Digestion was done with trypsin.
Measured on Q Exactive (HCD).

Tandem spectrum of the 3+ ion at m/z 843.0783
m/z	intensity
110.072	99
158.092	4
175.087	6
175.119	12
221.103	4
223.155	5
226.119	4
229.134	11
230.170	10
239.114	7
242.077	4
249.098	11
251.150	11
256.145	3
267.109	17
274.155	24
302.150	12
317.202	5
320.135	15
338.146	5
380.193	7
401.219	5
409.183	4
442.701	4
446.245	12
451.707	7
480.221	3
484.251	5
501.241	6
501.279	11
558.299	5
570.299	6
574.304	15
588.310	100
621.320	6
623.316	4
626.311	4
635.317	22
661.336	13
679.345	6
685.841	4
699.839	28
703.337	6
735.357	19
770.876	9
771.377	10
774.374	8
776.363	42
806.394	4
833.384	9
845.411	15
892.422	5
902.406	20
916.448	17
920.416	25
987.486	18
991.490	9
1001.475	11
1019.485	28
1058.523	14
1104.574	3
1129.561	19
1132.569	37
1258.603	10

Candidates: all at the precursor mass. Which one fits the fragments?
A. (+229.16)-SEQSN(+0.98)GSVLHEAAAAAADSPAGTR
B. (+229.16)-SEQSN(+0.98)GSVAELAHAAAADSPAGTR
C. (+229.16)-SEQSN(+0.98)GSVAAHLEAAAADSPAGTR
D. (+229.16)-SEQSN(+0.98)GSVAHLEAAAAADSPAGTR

Answer: A
Matched b and y fragment ions: 25 for A, 18 for B, 18 for C and 20 for D.

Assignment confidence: 0.99
Assigned peaks: y1 = 175.119, y5 = 501.279, y6 = 588.310, y7 = 703.337, y8 = 774.374, y9 = 845.411, y10 = 916.448, y11 = 987.486, y12 = 1058.523, y13 = 1129.561, y14 = 1258.603, b1 = 317.202, b2 = 446.245, b3 = 574.304, b4 = 661.336, b5 = 776.363, b6 = 833.384, b7 = 920.416, b8 = 1019.485, b9 = 1132.569, b10(2+) = 635.317, b11(2+) = 699.839, b12(2+) = 735.357, b13(2+) = 770.876, b14(2+) = 806.394, y1-NH3 = 158.092, y5-NH3 = 484.251, y6-H2O = 570.299, b7-H2O = 902.406, b8-H2O = 1001.475, b10-H2O(2+) = 626.311, a7 = 892.422, a8 = 991.490, a9 = 1104.574, int LH-CO = 223.155, int PAG = 226.119, int HE-CO = 239.114, int HE-H2O = 249.098, int LH = 251.150, int HE = 267.109, int HEA-H2O = 320.135, int HEA = 338.146, int LHE = 380.193, int HEAA = 409.183, H immonium = 110.072, cleaved tag = 230.170, b13(2+) 13C = 771.377